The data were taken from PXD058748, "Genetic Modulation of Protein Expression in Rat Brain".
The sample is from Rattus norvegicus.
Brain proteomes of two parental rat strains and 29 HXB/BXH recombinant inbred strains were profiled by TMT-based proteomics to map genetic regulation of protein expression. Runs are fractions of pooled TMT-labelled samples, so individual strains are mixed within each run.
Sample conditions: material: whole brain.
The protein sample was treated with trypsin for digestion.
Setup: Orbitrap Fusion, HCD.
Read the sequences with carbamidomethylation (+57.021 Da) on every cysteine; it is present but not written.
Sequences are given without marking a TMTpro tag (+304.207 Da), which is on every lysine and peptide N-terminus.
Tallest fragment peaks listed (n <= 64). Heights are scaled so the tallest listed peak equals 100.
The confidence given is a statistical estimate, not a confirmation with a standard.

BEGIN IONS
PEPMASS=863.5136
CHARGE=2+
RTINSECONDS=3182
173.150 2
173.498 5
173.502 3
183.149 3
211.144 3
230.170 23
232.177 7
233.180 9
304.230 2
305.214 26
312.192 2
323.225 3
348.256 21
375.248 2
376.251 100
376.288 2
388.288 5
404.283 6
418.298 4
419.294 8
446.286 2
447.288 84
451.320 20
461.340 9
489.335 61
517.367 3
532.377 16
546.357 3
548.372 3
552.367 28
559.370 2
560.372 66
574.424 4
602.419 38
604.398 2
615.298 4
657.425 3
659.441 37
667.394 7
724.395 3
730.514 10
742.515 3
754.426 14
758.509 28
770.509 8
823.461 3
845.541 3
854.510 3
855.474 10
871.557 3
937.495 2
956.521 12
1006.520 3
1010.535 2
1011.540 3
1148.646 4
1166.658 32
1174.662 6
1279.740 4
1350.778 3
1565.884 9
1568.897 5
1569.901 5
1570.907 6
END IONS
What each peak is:
183.149 → internal LP-28
211.144 → internal LP
305.214 → tag ion
312.192 → internal PLT
348.256 → a1
376.251 → b1
419.294 → a2
447.288 → b2
451.320 → y1
532.377 → a3
552.367 → y2
560.372 → b3
615.298 → internal PLTTSD
657.425 → b4
667.394 → y3
742.515 → a5
754.426 → y4
770.509 → b5
854.510 → precursor-18(2+)
855.474 → y5
871.557 → b6
956.521 → y6
1148.646 → y8-18
1166.658 → y8
1174.662 → b9
1279.740 → y9
1350.778 → y10
Possible identities:
* AALPLTTSDTK: firm
Chemical formula: C64[13C]14H134N14[15N]4O24; Calculated mass: 1725.0169 Da; Precursor mass error: -2.5 ppm; Explained intensity: 61%; Bonds covered: 10 of 10; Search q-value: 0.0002; Order not shown by the fragments: none